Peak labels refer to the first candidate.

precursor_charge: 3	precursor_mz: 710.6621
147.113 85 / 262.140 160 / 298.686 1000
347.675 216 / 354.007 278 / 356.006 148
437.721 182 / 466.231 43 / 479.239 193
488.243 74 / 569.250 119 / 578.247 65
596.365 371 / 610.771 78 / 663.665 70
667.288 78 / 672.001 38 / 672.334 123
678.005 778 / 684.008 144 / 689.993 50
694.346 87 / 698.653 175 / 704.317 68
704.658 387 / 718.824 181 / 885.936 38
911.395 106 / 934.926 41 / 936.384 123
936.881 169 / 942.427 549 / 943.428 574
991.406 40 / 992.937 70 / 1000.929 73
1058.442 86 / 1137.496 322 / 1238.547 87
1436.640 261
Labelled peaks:
mz,ion
147.113,y1 +K
262.140,y2 +D
911.395,y9
1137.496,y11 +PE
569.250,y11 2+
1238.547,y12 +T
1436.640,y14 +PT
718.824,y14 2+
694.346,b5
347.675,b5 2+
934.926,b17 2+
610.771,y12-H2O 2+
596.365,b5-H3PO4
298.686,b5-H3PO4 2+
437.721,b7-H2O 2+
488.243,b8-H2O 2+
885.936,b17-H3PO4 2+
678.005,prec-H3PO4 3+
704.658,prec-H2O 3+
Top candidate: RS(ph)RLTPTTPESSSTGTEDK
How sure: about even, 60%
Runners-up: RSRLT(ph)PTTPESSSTGTEDK - less likely, 30%
Same sequence; the site is what is uncertain.
Source protein: Sequestosome-1 (Sqstm1, Q64337); Residues: 265-283

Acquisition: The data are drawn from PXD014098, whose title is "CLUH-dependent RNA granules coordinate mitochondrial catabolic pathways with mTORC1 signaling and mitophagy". Organism of origin: Mus musculus. Sample conditions: material: primary hepatocytes; genotype: liver-specific Cluh knockout. Proteolysis: trypsin. Acquired on Q Exactive with HCD.